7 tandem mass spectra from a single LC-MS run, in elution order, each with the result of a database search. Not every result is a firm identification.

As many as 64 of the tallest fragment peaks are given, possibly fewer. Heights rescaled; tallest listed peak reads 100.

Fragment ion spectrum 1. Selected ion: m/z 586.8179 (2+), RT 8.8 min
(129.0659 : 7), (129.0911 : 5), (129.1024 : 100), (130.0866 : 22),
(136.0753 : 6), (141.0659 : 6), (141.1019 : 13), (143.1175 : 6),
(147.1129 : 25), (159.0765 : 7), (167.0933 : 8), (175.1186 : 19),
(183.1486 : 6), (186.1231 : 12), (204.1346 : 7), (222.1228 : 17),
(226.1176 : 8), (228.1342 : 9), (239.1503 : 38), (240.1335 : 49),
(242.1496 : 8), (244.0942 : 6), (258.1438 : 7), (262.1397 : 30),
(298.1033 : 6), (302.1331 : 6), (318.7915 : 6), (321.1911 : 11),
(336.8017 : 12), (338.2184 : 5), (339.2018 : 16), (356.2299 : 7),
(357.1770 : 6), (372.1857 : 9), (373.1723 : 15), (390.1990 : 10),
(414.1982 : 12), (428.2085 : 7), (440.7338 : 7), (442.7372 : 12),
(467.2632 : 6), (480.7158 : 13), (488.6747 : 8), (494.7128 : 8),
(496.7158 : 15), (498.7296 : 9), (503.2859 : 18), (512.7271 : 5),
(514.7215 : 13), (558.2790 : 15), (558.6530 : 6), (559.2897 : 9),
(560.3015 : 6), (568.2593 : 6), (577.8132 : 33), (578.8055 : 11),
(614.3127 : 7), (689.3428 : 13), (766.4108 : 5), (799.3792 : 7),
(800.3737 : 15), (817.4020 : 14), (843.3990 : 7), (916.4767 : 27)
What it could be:
* QKVQE(cam)LQDK, likely, 75%
Precursor neutral mass: 1171.621 Da
Peak identities: [(129.1024, "y1-H2O"), (130.0866, "y1-NH3"), (147.1129, "y1"), (228.1342, "internal VQ"), (239.1503, "b2-H2O"), (240.1335, "b2-NH3"), (242.1496, "internal LQ"), (244.0942, "internal QD"), (262.1397, "y2"), (338.2184, "b3-H2O"), (339.2018, "b3-NH3"), (356.2299, "b3"), (357.1770, "internal LQD"), (372.1857, "y3-H2O"), (373.1723, "y3-NH3"), (390.1990, "y3"), (414.1982, "internal VQE(cam)"), (467.2632, "b4-NH3"), (503.2859, "y4"), (577.8132, "prec-H2O^2"), (689.3428, "y5"), (766.4108, "b6-NH3"), (800.3737, "y6-NH3"), (817.4020, "y6"), (916.4767, "y7")]

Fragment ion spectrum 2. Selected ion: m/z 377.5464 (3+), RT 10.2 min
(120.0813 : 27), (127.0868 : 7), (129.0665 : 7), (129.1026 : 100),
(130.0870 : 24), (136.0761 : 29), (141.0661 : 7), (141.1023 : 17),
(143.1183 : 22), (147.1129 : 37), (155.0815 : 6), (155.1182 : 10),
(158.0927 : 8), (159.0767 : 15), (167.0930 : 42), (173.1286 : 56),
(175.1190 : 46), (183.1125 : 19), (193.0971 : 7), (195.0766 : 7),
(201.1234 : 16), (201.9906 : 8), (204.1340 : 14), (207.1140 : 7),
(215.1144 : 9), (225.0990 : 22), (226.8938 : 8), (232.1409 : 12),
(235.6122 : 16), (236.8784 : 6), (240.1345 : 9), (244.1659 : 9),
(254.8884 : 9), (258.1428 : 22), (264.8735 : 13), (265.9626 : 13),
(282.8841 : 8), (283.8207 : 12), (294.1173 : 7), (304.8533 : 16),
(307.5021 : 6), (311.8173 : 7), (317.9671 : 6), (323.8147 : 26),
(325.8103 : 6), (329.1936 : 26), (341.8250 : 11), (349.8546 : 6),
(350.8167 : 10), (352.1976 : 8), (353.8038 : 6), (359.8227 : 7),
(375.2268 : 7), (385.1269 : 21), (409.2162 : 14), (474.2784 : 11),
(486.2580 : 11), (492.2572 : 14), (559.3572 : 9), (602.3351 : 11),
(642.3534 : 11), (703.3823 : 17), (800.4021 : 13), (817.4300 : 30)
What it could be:
* LSINTQNK(cam)R, likely, 70%
Precursor neutral mass: 1129.617 Da
Peak identities: [(158.0927, "y1-NH3"), (173.1286, "a2"), (175.1190, "y1"), (183.1125, "b2-H2O"), (201.1234, "b2"), (352.1976, "y5^2"), (409.2162, "y6^2"), (474.2784, "y3"), (602.3351, "y4"), (703.3823, "y5"), (800.4021, "y6-NH3"), (817.4300, "y6")]

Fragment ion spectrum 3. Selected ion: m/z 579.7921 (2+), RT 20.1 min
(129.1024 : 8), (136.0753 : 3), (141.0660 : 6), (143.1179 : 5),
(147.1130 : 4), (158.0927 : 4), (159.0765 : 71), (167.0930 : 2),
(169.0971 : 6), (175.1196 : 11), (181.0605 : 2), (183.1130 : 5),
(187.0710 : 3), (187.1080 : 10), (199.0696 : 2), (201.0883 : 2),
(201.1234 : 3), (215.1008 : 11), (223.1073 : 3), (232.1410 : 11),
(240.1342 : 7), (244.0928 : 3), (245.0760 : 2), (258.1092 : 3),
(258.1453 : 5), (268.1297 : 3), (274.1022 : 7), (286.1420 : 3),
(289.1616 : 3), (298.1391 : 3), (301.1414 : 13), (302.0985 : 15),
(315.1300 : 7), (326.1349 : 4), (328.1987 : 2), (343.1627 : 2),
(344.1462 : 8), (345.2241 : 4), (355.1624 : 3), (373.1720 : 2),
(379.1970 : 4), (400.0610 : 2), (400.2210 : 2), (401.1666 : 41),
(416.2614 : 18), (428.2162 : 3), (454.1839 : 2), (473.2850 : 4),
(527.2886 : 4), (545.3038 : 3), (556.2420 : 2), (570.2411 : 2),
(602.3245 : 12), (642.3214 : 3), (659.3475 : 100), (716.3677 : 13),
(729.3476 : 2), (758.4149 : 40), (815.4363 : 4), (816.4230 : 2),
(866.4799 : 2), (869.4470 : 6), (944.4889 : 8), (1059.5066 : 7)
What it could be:
* VDE(cam)VGGEALGR, likely, 70%
Precursor neutral mass: 1157.570 Da
Peak identities: [(158.0927, "y1-NH3"), (159.0765, "internal GE-CO"), (175.1196, "y1"), (187.0710, "internal GE"), (187.1080, "a2"), (201.0883, "internal EA"), (215.1008, "b2"), (232.1410, "y2"), (244.0928, "internal GGE"), (258.1092, "internal GEA"), (258.1453, "internal E(cam)V-CO"), (268.1297, "internal E(cam)V-H2O"), (274.1022, "internal DE(cam)-CO"), (286.1420, "internal E(cam)V"), (302.0985, "internal DE(cam)"), (315.1300, "internal GGEA"), (328.1987, "y3-NH3"), (343.1627, "internal E(cam)VG"), (345.2241, "y3"), (373.1720, "a3"), (401.1666, "b3"), (416.2614, "y4"), (527.2886, "y5-H2O"), (545.3038, "y5"), (602.3245, "y6"), (642.3214, "y7-NH3"), (659.3475, "y7"), (758.4149, "y8"), (1059.5066, "y10")]

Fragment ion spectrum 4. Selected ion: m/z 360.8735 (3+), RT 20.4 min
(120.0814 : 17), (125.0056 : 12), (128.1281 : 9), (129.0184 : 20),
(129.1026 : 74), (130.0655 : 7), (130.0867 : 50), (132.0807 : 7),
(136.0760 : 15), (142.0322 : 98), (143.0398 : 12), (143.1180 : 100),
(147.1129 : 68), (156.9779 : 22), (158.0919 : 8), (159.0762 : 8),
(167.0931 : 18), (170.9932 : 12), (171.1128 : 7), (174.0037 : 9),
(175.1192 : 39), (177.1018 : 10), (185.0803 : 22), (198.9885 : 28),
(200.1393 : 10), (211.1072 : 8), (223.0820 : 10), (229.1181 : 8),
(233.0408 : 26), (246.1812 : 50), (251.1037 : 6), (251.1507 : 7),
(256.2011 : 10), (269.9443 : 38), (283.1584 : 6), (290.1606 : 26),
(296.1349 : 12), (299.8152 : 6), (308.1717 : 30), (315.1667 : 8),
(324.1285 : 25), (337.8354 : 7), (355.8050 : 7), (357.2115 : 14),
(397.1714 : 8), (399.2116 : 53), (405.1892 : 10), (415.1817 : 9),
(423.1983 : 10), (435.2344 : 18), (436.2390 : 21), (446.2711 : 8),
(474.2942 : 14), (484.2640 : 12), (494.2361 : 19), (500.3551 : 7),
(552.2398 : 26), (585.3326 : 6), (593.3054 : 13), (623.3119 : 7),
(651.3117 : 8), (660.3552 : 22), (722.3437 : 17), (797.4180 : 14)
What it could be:
* IGLHE(cam)VEVK, likely, 65%
* IGLH(cam)EVEVK, unlikely, 10%
Precursor neutral mass: 1079.599 Da
Peak identities (best match): [(129.1026, "y1-H2O"), (130.0867, "y1-NH3"), (143.1180, "a2"), (147.1129, "y1"), (171.1128, "b2"), (246.1812, "y2"), (256.2011, "a3"), (308.1717, "internal GLH"), (357.2115, "y3-H2O"), (397.1714, "internal E(cam)VE-H2O"), (399.2116, "y6^2"), (405.1892, "internal HE(cam)V-H2O"), (415.1817, "internal E(cam)VE"), (423.1983, "internal HE(cam)V"), (474.2942, "y4"), (484.2640, "y8^2"), (494.2361, "internal GLHE(cam)"), (552.2398, "internal HE(cam)VE"), (660.3552, "y5"), (797.4180, "y6")]

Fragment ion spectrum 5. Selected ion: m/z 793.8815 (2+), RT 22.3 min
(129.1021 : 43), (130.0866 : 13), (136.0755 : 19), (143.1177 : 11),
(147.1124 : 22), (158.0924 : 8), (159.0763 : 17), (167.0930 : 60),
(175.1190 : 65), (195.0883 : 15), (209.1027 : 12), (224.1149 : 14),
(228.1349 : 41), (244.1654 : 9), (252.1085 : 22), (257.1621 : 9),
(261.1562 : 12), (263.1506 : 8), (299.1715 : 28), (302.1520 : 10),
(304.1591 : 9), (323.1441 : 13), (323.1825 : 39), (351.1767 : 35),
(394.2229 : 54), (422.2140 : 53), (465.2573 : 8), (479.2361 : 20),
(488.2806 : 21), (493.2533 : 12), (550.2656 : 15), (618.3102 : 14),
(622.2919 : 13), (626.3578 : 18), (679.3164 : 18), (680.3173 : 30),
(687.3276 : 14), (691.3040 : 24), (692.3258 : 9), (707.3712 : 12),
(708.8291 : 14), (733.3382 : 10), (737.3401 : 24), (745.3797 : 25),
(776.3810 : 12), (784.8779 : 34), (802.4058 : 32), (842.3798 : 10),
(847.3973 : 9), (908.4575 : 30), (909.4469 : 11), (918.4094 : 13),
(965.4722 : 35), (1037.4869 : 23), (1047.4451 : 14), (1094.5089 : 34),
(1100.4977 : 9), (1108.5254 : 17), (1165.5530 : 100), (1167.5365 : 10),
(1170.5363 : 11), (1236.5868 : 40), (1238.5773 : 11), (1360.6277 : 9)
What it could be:
* VGGHAAEYGAE(cam)ALER, likely, 65%
* VGGHAAE(cam)YGAEALER, unlikely, 5%
Precursor neutral mass: 1585.748 Da
Peak identities (best match): [(129.1021, "a2"), (136.0755, "imm Y"), (158.0924, "y1-NH3"), (167.0930, "internal GH-CO"), (175.1190, "y1"), (195.0883, "internal GH"), (209.1027, "internal HA"), (252.1085, "internal GGH"), (304.1591, "y2"), (323.1441, "internal GGHA"), (323.1825, "a4"), (351.1767, "b4"), (394.2229, "a5"), (422.2140, "b5"), (465.2573, "a6"), (488.2806, "y4"), (493.2533, "b6"), (622.2919, "b7"), (687.3276, "y12^2"), (745.3797, "y6"), (784.8779, "prec-H2O^2"), (802.4058, "y7"), (842.3798, "b9"), (965.4722, "y8"), (1094.5089, "y9"), (1165.5530, "y10"), (1170.5363, "b12"), (1236.5868, "y11")]

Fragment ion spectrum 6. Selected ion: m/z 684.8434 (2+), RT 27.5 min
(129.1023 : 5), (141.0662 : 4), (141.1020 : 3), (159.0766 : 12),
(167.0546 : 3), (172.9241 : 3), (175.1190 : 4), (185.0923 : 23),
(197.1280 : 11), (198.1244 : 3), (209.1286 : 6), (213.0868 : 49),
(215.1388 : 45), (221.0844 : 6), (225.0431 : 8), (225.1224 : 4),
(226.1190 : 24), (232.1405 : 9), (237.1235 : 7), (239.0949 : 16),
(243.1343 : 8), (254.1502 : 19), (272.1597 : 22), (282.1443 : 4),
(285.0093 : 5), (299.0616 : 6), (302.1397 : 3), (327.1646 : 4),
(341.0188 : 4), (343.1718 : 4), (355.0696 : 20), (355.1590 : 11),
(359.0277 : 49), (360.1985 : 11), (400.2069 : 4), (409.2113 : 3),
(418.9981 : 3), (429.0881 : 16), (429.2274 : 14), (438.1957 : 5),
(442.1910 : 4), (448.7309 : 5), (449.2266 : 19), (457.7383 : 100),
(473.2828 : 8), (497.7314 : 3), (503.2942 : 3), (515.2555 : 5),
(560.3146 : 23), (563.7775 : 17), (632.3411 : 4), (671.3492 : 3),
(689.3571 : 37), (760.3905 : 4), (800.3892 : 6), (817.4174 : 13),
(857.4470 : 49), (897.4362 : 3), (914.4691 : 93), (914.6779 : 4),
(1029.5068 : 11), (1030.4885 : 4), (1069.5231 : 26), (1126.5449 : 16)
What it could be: not identified
Precursor neutral mass: 1367.672 Da

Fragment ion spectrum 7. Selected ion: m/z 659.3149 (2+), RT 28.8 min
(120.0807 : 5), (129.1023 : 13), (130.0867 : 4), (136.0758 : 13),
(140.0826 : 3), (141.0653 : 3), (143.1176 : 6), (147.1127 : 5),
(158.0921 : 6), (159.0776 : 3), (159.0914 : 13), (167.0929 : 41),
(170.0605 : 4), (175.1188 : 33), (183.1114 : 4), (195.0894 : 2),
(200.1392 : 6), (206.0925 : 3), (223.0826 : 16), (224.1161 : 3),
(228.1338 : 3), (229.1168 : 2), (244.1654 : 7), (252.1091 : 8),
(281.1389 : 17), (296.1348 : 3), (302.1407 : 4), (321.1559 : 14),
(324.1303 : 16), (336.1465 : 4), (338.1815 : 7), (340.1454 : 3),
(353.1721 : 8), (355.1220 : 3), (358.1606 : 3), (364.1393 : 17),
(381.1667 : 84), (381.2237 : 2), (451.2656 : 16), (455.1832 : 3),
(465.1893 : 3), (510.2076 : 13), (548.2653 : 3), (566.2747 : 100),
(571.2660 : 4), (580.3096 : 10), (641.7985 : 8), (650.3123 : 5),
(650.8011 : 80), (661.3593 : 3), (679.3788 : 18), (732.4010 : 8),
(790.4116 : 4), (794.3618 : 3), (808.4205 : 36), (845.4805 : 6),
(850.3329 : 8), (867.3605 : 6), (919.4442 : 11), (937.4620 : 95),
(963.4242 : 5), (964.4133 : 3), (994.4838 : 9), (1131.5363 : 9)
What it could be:
* WH(cam)EEVEIYR, probable, 90%
PTMs: carbamidomethylation on H2 | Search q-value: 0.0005 | Precursor neutral mass: 1316.615 Da
Peak identities: [(136.0758, "imm Y"), (158.0921, "y1-NH3"), (159.0914, "imm W"), (175.1188, "y1"), (229.1168, "internal EV"), (296.1348, "internal H(cam)E-CO"), (321.1559, "y2-NH3"), (324.1303, "internal H(cam)E"), (338.1815, "y2"), (353.1721, "a2"), (358.1606, "internal EEV"), (381.1667, "b2"), (451.2656, "y3"), (510.2076, "b3"), (566.2747, "y8^2"), (580.3096, "y4"), (650.3123, "prec-H2O^2"), (650.8011, "prec-NH3^2"), (661.3593, "y5-H2O"), (679.3788, "y5"), (790.4116, "y6-H2O"), (808.4205, "y6"), (867.3605, "b6"), (919.4442, "y7-H2O"), (937.4620, "y7"), (1131.5363, "y8")]

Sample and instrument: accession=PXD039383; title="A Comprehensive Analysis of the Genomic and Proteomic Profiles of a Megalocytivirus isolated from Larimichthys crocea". The sample comes from Megalocytivirus sp. The sample was digested using trypsin. Instrument used: Q Exactive HF. Fragmentation used: HCD.